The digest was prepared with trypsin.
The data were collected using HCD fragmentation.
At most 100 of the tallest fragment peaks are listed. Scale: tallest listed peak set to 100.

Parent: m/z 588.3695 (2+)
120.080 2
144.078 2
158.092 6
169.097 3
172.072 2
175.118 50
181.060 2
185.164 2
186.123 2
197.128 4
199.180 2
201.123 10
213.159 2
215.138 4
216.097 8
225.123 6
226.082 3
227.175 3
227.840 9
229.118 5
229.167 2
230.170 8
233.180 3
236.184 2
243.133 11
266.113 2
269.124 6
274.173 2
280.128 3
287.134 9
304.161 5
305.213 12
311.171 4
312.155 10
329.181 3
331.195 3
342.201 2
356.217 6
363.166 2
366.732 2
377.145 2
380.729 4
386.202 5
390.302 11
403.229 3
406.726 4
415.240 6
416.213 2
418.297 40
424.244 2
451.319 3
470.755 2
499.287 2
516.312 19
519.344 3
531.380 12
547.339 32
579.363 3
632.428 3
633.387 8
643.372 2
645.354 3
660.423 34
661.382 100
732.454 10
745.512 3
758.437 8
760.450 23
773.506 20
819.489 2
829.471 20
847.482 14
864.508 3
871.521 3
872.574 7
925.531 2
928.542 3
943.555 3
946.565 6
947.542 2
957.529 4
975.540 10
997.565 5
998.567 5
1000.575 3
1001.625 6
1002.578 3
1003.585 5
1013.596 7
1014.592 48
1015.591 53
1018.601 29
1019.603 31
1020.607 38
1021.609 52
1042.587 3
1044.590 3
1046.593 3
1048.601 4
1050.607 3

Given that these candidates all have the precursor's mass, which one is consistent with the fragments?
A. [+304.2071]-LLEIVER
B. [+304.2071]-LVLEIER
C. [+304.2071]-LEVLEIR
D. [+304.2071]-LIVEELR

A ([+304.2071]-LLEIVER).

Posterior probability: 99%
Ions assigned: 175.118 -> y1 | 304.161 -> y2 | 403.229 -> y3 | 516.312 -> y4 | 645.354 -> y5 | 758.437 -> y6 | 418.297 -> b1 | 531.380 -> b2 | 660.423 -> b3 | 773.506 -> b4 | 872.574 -> b5 | 1001.625 -> b6 | 158.092 -> y1-NH3 | 287.134 -> y2-NH3 | 386.202 -> y3-NH3 | 499.287 -> y4-NH3 | 390.302 -> a1 | 632.428 -> a3 | 745.512 -> a4 | 579.363 -> precursor-H2O++ | 342.201 -> int EIV | 356.217 -> int LEI | 305.213 -> whole tag